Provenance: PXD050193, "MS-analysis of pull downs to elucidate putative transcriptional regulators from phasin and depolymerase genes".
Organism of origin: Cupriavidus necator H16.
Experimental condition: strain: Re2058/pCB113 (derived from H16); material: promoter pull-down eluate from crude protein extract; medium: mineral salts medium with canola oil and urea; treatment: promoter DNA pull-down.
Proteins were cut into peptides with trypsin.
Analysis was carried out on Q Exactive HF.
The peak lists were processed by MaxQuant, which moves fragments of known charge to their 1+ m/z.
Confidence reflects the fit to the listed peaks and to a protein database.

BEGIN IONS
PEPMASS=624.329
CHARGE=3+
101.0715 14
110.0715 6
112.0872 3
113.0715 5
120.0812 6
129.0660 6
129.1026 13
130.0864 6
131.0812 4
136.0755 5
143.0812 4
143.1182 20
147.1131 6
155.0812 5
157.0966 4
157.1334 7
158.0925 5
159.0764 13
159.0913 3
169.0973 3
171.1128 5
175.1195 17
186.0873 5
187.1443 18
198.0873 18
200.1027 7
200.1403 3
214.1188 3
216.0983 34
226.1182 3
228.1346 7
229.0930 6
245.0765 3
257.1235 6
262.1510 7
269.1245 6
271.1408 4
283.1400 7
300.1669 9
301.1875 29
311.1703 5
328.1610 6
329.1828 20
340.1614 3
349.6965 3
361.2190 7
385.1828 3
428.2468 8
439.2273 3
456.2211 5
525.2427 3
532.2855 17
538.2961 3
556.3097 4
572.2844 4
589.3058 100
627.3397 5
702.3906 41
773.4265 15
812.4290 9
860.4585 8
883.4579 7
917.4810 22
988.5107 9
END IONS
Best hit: TGGIVGAAAGGAAGSALGGNVSR
Estimated confidence: confident, 99%
Modifications: none
Formula: C76H131N27O28
Theoretical neutral mass: 1869.9657 Da
Matched intensity: 81%
Organism: Cupriavidus necator
Measured neutral mass: 1869.965 Da
Annotation:
- 101.0715: int(GA-CO)
- 112.0872: imm R-NH3
- 129.0660: int(GA)
- 129.1026: int(VG-CO)
- 131.0812: a2
- 143.0812: int(AA)
- 143.1182: int(GI-CO)
- 157.0966: int(VG)
- 158.0925: y1-NH3
- 159.0764: b2
- 171.1128: int(GI)
- 175.1195: y1
- 186.0873: int(AGG)
- 198.0873: b3-H2O
- 200.1027: int(GAA)
- 214.1188: int(NV)
- 216.0983: b3
- 228.1346: int(GGI)
- 229.0930: int(GGN)
- 257.1235: int(AAGG)
- 262.1510: y2
- 271.1408: int(GNV)
- 301.1875: a4
- 311.1703: b4-H2O
- 328.1610: int(GGNV)
- 329.1828: b4
- 361.2190: y3
- 428.2468: b5
- 532.2855: y5
- 538.2961: b7-H2O
- 556.3097: b7
- 572.2844: y6-NH3
- 589.3058: y6
- 627.3397: b8
- 702.3906: y7
- 773.4265: y8
- 812.4290: b11
- 860.4585: y9
- 883.4579: b12
- 917.4810: y10
- 988.5107: y11